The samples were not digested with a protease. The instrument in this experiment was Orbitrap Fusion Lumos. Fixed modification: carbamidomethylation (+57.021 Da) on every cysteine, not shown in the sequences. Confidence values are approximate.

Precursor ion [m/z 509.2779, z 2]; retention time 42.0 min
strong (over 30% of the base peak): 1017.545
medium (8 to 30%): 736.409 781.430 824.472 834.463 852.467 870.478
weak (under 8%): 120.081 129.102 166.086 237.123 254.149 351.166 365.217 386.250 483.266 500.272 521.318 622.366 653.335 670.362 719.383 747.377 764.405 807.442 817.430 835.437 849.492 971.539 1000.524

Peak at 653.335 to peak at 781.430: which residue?
It works out to 128.095, which fits lysine (K) (residue mass 128.095).

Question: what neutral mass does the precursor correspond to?
With 1.00728 as the proton mass, (m/z − 1.00728) × 2 = 1016.541 Da.

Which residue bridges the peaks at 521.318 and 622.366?
Spacing 101.048 -> threonine (T), residue mass 101.048.

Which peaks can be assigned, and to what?
- 166.086: y1 +F
- 237.123: y2 +A
- 365.217: y3 +K
- 521.318: y4 +R
- 622.366: y5 +T
- 736.409: y6 +N
- 849.492: y7 +I
- 653.335: b6
- 781.430: b7 +K
- 852.467: b8 +A
- 719.383: y6-NH3
- 764.405: b7-NH3
- 834.463: b8-H2O
- 835.437: b8-NH3
- 254.149: a3
- 824.472: a8
- 500.272: parent-H2O(2+)
- 1017.545: parent
- 386.250: int. TRK
- 120.081: immonium F

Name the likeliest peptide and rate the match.
- [Gln->pyro-Glu]-QGINTRKAF, 0.99

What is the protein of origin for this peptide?
Actin-binding protein WASF2 (WASF2, Q9Y6W5, Homo sapiens), residues 92 to 100.

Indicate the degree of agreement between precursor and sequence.
The expected m/z is 509.2774, making the error +0.9 ppm.

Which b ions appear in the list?
b6, b7 and b8.